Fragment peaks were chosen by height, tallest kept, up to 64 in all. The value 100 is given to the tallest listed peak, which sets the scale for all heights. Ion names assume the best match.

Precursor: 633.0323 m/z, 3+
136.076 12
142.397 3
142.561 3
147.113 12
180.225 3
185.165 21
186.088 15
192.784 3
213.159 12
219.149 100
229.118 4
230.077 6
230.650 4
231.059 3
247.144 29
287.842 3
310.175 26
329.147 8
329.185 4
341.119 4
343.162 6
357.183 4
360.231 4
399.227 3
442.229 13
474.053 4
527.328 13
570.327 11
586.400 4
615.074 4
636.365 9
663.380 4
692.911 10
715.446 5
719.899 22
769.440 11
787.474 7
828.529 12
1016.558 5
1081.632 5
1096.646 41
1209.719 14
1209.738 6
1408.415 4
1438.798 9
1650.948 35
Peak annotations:
136.08  immonium Y
147.11  y1
185.17  VL-28 internal
213.16  VL internal
219.15  a2
229.12  DL internal
230.08  ND internal
247.14  b2
310.18  y2
329.15  VND internal
343.16  NDL internal
360.23  b3
399.23  DLGL internal
442.23  LVND internal
570.33  y4
719.90  y12(2+)
769.44  y13(2+)
1096.65  y9
1209.72  y10
1438.80  y12
1650.95  y14
Match: FVLVNDLGLDKIFIYK
Conf.: 99%
Mods: none; Molecular formula: C93H145N19O23; Calculated mass: 1896.0761 Da; Error: -0.5 ppm; Explained intensity: 74%; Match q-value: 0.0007; Protein: 6-phosphogluconolactonase (SAMN05444388_105195, A0A1M5P155); Residues: 178-193

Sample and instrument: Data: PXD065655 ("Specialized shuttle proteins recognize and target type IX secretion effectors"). Sample: Flavobacterium johnsoniae. Sample conditions: strain: CJ1827 (streptomycin-resistant derivative of ATCC 17061); material: cell lysate; medium: Casitone Yeast Extract (CYE); extract: anti-GFP co-immunoprecipitation after DSSO cross-linking. The sample was digested using trypsin. Instrument: Q Exactive Plus. Fragment peaks have been charge-reduced to 1+ wherever their charge could be determined.